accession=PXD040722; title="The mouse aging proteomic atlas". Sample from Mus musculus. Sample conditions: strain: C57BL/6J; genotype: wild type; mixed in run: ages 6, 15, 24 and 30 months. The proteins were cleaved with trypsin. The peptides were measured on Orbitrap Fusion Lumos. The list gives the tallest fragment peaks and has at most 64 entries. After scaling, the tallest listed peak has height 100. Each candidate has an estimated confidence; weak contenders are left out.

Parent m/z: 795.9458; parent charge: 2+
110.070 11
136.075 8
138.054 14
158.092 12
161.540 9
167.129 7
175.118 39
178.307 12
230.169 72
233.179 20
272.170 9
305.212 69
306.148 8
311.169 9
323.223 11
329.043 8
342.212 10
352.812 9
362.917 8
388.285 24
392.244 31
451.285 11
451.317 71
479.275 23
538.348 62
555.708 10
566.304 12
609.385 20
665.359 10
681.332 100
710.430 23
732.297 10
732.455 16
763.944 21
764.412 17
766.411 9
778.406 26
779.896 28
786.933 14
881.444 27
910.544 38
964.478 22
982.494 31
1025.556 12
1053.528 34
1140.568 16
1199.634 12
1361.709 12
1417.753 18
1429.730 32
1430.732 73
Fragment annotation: y1 +K(tmtpro) 451.32, y2 +S 538.35, y3 +A 609.39, y4 +T 710.43, y6 +LS 910.54, y9 +SSD 1199.63, b1 +(tmtpro)-S 392.24, b2 +S 479.28, b3 +S 566.30, b4 +D 681.33, b6 +LS 881.44, b7 +T 982.49, b8 +A 1053.53, b9 +S 1140.57, b7-18 964.48, p-18^2 786.93, cleaved tag 305.21
Best candidate: (tmtpro)-SSSDLSTASK(tmtpro) [very high, 99%]
Mods: a TMTpro tag on the N-terminus and a TMTpro tag on K10
Elemental formula: C54[13C]14H117N13[15N]4O25
Matched intensity: 50%
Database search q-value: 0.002
Protein: Pregnancy zone protein (Pzp, Q61838)
Position in protein: 1242-1251
Species: Mus musculus
Termini: one end was not made by the enzyme